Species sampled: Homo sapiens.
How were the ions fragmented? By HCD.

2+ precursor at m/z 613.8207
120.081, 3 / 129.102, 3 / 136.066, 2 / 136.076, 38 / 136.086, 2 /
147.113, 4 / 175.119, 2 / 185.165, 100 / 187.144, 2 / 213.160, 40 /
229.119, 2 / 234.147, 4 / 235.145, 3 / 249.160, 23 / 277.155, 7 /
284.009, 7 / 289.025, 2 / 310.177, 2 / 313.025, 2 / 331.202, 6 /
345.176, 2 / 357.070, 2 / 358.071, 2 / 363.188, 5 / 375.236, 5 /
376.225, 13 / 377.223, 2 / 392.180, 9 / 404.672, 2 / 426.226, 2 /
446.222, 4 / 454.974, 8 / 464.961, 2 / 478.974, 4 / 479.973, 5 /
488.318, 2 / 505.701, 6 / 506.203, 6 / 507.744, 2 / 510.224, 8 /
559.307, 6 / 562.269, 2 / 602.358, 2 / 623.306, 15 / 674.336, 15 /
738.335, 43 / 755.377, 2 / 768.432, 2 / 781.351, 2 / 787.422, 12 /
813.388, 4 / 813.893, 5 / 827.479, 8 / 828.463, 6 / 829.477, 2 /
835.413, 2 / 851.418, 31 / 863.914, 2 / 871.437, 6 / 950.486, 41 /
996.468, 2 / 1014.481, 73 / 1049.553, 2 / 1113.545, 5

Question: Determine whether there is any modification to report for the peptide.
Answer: Yes - oxidation on M7.

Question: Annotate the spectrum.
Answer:
147.113 y1 +K
234.147 y2 +S
363.188 y3 +E
510.224 y4 +M(ox)
623.306 y5 +L
738.335 y6 +D
851.418 y7 +L
1014.481 y8 +Y
507.744 y8^2+
1113.545 y9 +V
213.160 b2 +LV
376.225 b3 +Y
129.102 y1-H2O
345.176 y3-H2O
446.222 y4-CH4SO
559.307 y5-CH4SO
674.336 y6-CH4SO
787.422 y7-CH4SO
950.486 y8-CH4SO
996.468 y8-H2O
1049.553 y9-CH4SO
185.165 a2
229.119 int LD
249.160 int YL-CO
277.155 int YL
392.180 int YLD
136.076 Y immonium

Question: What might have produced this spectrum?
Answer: LVYLDLM(ox)ESK [99%]

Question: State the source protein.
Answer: tRNA-splicing endonuclease subunit Sen15 (TSEN15, Q8WW01), residues 65 to 74.

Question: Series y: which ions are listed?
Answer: y1, y2, y3, y4, y5, y6, y7, y8 and y9.